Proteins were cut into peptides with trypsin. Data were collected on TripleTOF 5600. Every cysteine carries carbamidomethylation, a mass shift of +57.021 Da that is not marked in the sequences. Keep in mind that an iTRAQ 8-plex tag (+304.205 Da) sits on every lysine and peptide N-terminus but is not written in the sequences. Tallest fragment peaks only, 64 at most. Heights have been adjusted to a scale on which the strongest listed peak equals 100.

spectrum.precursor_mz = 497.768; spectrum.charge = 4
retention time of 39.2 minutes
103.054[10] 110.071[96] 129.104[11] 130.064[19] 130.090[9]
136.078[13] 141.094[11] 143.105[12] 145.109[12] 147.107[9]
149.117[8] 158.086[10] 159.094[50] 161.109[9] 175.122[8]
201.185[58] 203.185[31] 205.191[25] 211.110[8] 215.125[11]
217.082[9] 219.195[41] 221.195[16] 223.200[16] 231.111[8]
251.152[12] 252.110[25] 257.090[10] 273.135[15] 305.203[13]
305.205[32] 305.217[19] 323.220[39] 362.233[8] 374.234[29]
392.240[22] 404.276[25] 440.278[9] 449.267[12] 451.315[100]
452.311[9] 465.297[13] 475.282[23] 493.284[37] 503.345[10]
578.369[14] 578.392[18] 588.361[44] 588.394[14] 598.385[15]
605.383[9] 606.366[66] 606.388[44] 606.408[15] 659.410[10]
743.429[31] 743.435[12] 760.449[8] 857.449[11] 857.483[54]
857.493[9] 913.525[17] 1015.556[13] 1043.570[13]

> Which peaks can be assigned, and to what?
110.071 = H immonium; 159.094 = W immonium; 217.082 = internal-SE; 251.152 = internal-LH; 252.110 = internal-HN; 392.240 = b1; 451.315 = y1; 465.297 = a2; 475.282 = b2-H2O; 493.284 = b2; 578.392 = a3; 588.361 = b3-H2O; 598.385 = y2; 606.366 = b3; 743.435 = b4; 857.483 = b5; 1015.556 = a6; 1043.570 = b6

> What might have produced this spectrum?
1) STLHNWMSEFK [almost certain, 99%]

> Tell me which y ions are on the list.
y1 and y2.

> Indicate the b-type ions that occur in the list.
b1, b2, b3, b4, b5 and b6.